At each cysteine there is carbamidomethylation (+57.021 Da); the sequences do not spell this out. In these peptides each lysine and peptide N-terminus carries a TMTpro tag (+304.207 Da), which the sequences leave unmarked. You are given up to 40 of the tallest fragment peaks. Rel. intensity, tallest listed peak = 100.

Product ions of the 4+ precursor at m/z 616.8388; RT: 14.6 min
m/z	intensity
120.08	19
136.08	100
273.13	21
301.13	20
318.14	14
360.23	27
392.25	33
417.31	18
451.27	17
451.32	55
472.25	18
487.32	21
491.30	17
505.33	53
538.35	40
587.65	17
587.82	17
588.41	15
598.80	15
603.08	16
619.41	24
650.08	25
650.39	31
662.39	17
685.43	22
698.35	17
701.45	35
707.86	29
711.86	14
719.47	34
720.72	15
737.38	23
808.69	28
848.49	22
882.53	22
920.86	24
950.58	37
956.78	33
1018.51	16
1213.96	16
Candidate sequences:
1) SIITYVATYYHYFSK (99%)
Formula: C107[13C]14H176N20[15N]4O30
Calculated mass: 2463.3335 Da
Error: -3.0 ppm
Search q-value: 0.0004
Protein match: Spectrin beta chain, non-erythrocytic 2 (SPTBN2, O15020)
Residues: 268-282
Precursor neutral mass: 2463.326 Da
Order not shown by the fragments: I3-T4, V6-H11
Interpreted peaks: 451.32: y1; 538.35: y2; 685.43: y3; 848.49: y4; 392.25: b1; 505.33: b2; 719.47: b4; 882.53: b5; 698.35: y8-NH3(2+); 487.32: b2-H2O; 701.45: b4-H2O; 301.13: YH internal; 120.08: F immonium; 136.08: Y immonium

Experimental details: The sample under study is from Homo sapiens. Experimental condition: run type: fraction series; material: spinal cord tissue; extract: high-pH reversed-phase peptide fraction; fraction: 57. The peptides result from digestion with trypsin. Acquisition: HCD on Orbitrap Astral.